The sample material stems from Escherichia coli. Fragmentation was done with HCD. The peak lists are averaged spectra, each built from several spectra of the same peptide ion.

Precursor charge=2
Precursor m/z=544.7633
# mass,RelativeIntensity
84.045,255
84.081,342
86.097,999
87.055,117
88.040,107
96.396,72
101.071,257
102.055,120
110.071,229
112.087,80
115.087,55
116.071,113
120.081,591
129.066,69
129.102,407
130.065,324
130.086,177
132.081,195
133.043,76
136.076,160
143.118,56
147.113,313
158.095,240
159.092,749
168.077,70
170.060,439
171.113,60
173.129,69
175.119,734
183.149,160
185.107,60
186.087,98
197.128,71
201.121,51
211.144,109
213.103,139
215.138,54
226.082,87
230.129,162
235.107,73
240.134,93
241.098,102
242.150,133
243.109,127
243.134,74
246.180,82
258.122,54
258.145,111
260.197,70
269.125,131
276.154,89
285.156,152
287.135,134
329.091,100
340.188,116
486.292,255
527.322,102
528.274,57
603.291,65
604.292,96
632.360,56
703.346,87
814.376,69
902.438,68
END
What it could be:
1. WAQGC[+57.0215]PLEK: very high
Protein's organism: Escherichia coli
Stretches of unproven order: G4-C5, P6-L7
Matched peaks: 84.045 Imm-E-H2O; 84.081 Imm-K-NH3; 86.097 Imm-L/I; 101.071 Imm-Q; 102.055 Imm-E; 129.102 y1-H2O; 130.086 y1-NH3; 133.043 Imm-C(cam); 147.113 y1; 159.092 Imm-W; 230.129 a2; 258.122 b2; 258.145 y2-H2O; 276.154 y2; 340.188 internal PLE; 486.292 y4; 703.346 y6; 814.376 y7-NH3; 902.438 y8